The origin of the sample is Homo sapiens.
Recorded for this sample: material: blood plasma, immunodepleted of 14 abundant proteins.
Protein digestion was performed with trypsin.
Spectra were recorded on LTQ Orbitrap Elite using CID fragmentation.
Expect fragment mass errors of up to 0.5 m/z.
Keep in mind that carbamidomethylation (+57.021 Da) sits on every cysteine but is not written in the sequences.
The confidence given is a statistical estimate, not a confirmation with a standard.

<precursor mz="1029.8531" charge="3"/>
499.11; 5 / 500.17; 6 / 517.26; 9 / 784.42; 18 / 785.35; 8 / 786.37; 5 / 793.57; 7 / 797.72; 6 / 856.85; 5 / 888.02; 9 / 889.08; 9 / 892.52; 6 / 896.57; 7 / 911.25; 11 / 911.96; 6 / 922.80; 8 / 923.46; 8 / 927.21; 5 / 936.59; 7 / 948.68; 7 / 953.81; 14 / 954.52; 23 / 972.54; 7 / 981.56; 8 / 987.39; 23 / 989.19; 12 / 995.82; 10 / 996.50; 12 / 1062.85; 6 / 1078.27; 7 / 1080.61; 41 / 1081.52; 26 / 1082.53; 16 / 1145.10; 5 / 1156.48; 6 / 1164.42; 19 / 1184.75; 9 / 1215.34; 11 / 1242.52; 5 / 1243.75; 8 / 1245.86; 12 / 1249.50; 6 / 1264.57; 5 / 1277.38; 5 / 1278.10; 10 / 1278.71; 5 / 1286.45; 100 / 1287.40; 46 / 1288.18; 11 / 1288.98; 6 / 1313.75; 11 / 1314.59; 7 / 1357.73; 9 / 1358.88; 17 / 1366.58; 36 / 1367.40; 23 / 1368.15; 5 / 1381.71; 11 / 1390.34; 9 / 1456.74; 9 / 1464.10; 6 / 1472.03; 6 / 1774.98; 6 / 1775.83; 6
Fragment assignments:
mz,ion
784.42,y6+
1080.61,y9+ +PAK
1243.75,y10+ +Y
1357.73,y11+ +N
1456.74,y12+ +V
1774.98,y15+ +NGF
888.02,y15++
1164.42,y20++
1286.45,y22++ +PF
1366.58,y23++ +C
911.25,y23+++
953.81,y24+++ +K
517.26,b4+
1313.75,b11+
922.80,b16++
793.57,y13-H2O++
936.59,y16-H2O++
499.11,b4-H2O+
500.17,b4-NH3+
995.82,b17-H2O++ or b17-NH3++
785.35,y6+ iso1
1081.52,y9+ iso1
1314.59,b11+ iso1
1775.83,y15+ iso1
Potential peptides:
- EVKCPFPSRPDNGFVNYPAKPTLYYK (strong, 90%)
Error: +1.6 ppm
Explained intensity: 50%
Protein match: Beta-2-glycoprotein 1 (APOH, P02749)
Position in protein: 202-227
Precursor neutral mass: 3086.537 Da
Order not fixed by the main ion series: E1-V2, P5-F6, P7-D11, N12-F14, P18-K20, P21-K26